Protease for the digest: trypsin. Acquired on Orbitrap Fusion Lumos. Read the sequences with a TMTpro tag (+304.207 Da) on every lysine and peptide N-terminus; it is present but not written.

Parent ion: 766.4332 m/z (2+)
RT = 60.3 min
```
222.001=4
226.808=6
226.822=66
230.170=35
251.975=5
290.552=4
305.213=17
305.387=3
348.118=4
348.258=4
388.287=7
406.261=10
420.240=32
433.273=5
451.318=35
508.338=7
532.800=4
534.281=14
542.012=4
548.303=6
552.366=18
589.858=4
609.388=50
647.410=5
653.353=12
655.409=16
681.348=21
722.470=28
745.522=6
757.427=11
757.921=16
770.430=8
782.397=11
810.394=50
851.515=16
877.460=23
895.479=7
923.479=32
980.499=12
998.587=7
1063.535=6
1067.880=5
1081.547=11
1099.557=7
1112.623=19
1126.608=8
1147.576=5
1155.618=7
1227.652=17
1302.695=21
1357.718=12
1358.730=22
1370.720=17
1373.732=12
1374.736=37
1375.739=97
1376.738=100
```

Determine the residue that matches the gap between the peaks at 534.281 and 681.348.
Between the peaks lies a gap of 147.067, matching phenylalanine (F), for which the residue mass is 147.068.

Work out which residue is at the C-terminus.
The residue is lysine (K).

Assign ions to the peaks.
451.318 -> y1+ +K, 552.366 -> y2+ +T, 609.388 -> y3+ +G, 722.470 -> y4+ +L, 851.515 -> y5+ +E, 998.587 -> y6+ +F, 1112.623 -> y7+ +N, 420.240 -> b1+ +D, 534.281 -> b2+ +N, 681.348 -> b3+ +F, 810.394 -> b4+ +E, 923.479 -> b5+ +L, 980.499 -> b6+ +G, 1081.547 -> b7+ +T, 548.303 -> y7-NH3++, 1063.535 -> b7-H2O+, 653.353 -> a3+, 782.397 -> a4+, 895.479 -> a5+, 757.427 -> p-H2O++, 757.921 -> p-NH3++, 305.213 -> whole tag

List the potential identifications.
DNFELGTK
Confidence in the match: 99%

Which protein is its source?
Outer membrane protein beta-barrel domain-containing protein (Bd1000, Q6MP64), residues 253 to 260.

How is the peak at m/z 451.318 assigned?
The signal at m/z 451.318 is annotated y1+: the last residue (K), charge 1+.

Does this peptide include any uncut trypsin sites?
None.

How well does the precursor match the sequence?
Calculation gives m/z 766.4342, hence an error of -1.3 ppm.